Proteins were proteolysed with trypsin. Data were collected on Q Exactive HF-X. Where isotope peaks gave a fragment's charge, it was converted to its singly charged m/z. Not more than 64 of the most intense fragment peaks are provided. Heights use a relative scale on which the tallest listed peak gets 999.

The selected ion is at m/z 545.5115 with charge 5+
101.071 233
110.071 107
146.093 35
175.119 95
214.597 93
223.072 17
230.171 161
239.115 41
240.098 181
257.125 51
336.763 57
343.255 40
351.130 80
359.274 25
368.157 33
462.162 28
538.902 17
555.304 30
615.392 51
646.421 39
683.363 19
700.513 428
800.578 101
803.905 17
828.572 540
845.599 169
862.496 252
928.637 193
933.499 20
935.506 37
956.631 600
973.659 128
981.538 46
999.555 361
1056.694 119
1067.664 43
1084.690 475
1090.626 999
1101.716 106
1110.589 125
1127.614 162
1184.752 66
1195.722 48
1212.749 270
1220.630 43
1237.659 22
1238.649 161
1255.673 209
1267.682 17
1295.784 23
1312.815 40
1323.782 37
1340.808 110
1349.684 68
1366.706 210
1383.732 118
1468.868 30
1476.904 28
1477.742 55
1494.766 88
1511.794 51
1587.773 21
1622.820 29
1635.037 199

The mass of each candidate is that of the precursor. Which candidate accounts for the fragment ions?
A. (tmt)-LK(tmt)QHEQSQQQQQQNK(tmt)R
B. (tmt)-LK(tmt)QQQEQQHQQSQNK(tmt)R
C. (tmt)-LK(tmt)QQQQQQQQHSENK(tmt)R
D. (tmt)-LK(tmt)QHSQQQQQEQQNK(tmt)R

C: (tmt)-LK(tmt)QQQQQQQQHSENK(tmt)R.

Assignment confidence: secure
Peak assignments: 956.631: b4, 828.572: b3, 1084.690: b5, 700.513: b2, 999.555: y6, 1212.749: b6, 862.496: y5, 101.071: Q immonium, 1366.706: y9-NH3, 1255.673: y8, 928.637: a4, 1127.614: y7, 1238.649: y8-NH3, 230.171: cleaved tag, 1110.589: y7-NH3, 1056.694: a5, 1383.732: y9, 1340.808: b7, 110.071: H immonium, 800.578: a3, 175.119: y1, 1494.766: y10-NH3, 1184.752: a6, 257.125: QQ internal, 1511.794: y10, 1195.722: b6-NH3, 981.538: y6-H2O, 1067.664: b5-NH3, 343.255: b1, 1312.815: a7, 646.421: y3, 1323.782: b7-NH3, 1468.868: b8, 555.304: y7-H2O^2, 1622.820: y11-NH3, 1237.659: y8-H2O, 683.363: y9-H2O^2